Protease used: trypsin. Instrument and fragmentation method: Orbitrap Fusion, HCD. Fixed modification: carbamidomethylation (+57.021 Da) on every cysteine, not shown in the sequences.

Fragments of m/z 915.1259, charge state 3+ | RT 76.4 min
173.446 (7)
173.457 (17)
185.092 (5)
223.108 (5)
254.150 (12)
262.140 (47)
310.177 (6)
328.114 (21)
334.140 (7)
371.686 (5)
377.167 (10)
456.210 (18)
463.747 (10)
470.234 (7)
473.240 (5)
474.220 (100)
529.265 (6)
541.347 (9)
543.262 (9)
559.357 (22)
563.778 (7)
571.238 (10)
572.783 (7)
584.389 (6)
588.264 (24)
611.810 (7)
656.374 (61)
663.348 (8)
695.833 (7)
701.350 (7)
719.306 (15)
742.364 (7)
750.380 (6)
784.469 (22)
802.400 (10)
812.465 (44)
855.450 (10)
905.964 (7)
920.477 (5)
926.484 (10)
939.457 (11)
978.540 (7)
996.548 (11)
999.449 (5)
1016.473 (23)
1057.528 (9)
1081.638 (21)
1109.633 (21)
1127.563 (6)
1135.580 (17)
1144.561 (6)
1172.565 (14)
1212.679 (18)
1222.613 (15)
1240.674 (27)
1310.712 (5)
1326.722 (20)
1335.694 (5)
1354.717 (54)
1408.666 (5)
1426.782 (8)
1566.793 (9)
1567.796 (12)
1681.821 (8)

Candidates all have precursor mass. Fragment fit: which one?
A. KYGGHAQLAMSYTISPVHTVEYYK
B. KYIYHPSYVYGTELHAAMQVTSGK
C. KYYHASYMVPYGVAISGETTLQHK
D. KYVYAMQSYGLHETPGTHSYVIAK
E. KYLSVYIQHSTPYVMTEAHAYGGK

Chosen: A (KYGGHAQLAMSYTISPVHTVEYYK). Ion matches (b and y): 20 for A, 2 for B, 0 for C, 0 for D and 1 for E.

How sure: 99%
Fragment ions: 310.177 is y2; 371.686 is b7++; 456.210 is y3-NH3; 463.747 is b9++; 470.234 is y7++; 473.240 is y3; 529.265 is b10++; 563.778 is b11-H2O++; 572.783 is b11++; 611.810 is y10++; 663.348 is int. PVHTVE; 695.833 is b13-H2O++; 701.350 is y5; 742.364 is b7; 802.400 is y6; 855.450 is b8; 926.484 is b9; 939.457 is y7; 1057.528 is b10; 1127.563 is b21-NH3++; 1135.580 is y9; 1144.561 is b11; 1222.613 is y10; 1335.694 is y11; 1408.666 is b13